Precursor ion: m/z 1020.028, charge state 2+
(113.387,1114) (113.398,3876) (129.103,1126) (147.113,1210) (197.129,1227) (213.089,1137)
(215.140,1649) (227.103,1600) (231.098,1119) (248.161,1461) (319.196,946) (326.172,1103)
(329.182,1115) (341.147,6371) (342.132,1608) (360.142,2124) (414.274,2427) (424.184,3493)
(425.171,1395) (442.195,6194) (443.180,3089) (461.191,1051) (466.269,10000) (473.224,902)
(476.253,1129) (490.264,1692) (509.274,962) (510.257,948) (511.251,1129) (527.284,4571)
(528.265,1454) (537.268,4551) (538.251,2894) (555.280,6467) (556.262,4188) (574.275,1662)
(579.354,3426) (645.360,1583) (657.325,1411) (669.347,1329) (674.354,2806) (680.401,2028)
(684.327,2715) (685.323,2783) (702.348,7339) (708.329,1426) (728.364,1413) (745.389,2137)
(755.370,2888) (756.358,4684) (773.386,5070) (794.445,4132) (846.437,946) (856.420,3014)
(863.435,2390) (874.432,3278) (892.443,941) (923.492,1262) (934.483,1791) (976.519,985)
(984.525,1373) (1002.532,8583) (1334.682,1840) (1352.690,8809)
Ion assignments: 147.11 y1 +K, 490.26 y5, 708.33 y6 +W(diox), 1352.69 y12, 215.14 b2 +IT, 473.22 b4 +EE, 574.28 b5 +T, 129.10 y1-18, 509.27 y9-18^2, 1334.68 y12-18, 197.13 b2-18, 326.17 b3-18, 556.26 b5-18, 669.35 b6-18
ID: ITEETIPYGTLIW(diox)ATGNK
Assignment confidence: low
Observed mass: 2038.041 Da

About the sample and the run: The sample derives from Saccharomyces cerevisiae. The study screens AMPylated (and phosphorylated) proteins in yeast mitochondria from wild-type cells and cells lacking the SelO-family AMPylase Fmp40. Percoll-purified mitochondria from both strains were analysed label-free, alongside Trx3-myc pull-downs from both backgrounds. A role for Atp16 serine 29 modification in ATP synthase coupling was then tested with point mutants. Proteins were subjected to digestion with trypsin. Fragmented using HCD.